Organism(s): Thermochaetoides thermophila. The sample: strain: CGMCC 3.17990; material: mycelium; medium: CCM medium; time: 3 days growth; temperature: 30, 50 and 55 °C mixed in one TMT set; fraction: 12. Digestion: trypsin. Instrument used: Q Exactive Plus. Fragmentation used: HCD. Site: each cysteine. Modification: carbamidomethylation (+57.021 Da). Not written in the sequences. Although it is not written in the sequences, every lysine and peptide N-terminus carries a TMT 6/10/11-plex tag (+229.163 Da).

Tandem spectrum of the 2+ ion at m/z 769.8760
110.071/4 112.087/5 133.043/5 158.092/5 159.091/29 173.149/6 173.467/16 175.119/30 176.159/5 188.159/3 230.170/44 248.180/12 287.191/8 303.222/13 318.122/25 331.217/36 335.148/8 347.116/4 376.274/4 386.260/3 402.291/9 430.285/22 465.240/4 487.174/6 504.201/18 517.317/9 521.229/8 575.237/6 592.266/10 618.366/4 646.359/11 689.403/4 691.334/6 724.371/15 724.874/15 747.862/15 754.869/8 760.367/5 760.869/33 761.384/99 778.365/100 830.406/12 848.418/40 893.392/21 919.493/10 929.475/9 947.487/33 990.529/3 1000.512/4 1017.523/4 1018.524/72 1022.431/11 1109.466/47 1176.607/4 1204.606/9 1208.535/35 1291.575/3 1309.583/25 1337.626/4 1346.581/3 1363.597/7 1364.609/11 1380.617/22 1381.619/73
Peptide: TVSEDSVAWCR
Confidence: high, 99%
Modifications: only the fixed ones
Calculated mass: 1537.7398 Da
Error: -1.5 ppm
Bonds covered: 10 of 10
Taxon: Chaetomium thermophilum
Observed mass: 1537.737 Da
Order not fixed by the main ion series: none
Matched peaks: 112.087 is imm(R-NH3), 133.043 is imm(C(cam)), 158.092 is y1-NH3, 159.091 is imm(W), 175.119 is y1, 230.170 is cleaved tag, 303.222 is a1, 318.122 is y2-NH3, 331.217 is b1, 335.148 is y2, 347.116 is int WC, 402.291 is a2, 430.285 is b2, 504.201 is y3-NH3, 517.317 is b3, 521.229 is y3, 575.237 is y4-NH3, 592.266 is y4, 618.366 is a4, 646.359 is b4, 691.334 is y5, 760.869 is precursor-H2O^2, 761.384 is b5, 778.365 is y6, 830.406 is b6-H2O, 848.418 is b6, 893.392 is y7, 919.493 is a7, 929.475 is b7-H2O, 947.487 is b7, 990.529 is a8, 1000.512 is b8-H2O, 1018.524 is b8, 1022.431 is y8, 1109.466 is y9, 1176.607 is a9, 1204.606 is b9, 1208.535 is y10